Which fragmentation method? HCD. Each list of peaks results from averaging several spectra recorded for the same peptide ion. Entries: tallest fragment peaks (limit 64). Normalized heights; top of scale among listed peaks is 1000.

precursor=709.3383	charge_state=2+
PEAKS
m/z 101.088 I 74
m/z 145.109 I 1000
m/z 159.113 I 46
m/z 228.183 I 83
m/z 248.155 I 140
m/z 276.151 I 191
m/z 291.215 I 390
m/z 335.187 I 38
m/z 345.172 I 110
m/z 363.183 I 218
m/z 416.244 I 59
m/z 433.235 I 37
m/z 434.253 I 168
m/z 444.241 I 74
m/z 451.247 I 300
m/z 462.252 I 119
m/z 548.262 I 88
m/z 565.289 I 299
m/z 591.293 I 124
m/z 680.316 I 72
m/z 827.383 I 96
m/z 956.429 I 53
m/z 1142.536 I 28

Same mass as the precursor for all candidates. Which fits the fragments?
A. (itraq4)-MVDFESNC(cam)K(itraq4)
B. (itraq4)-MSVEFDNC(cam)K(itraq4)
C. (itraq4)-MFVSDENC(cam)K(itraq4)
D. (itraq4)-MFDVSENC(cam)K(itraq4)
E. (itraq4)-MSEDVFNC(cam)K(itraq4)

The answer is B, (itraq4)-MSVEFDNC(cam)K(itraq4). Count of matched b and y ions: 5 for A, 11 for B, 5 for C, 5 for D and 6 for E.

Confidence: 99%
Ion assignments: 291.215 -> y1, 451.247 -> y2, 565.289 -> y3, 680.316 -> y4, 827.383 -> y5, 956.429 -> y6, 1142.536 -> y8, 276.151 -> b1, 363.183 -> b2, 462.252 -> b3, 591.293 -> b4, 433.235 -> y2-H2O, 548.262 -> y3-NH3, 345.172 -> b2-H2O, 444.241 -> b3-H2O, 248.155 -> a1, 335.187 -> a2, 434.253 -> a3, 145.109 -> tag ion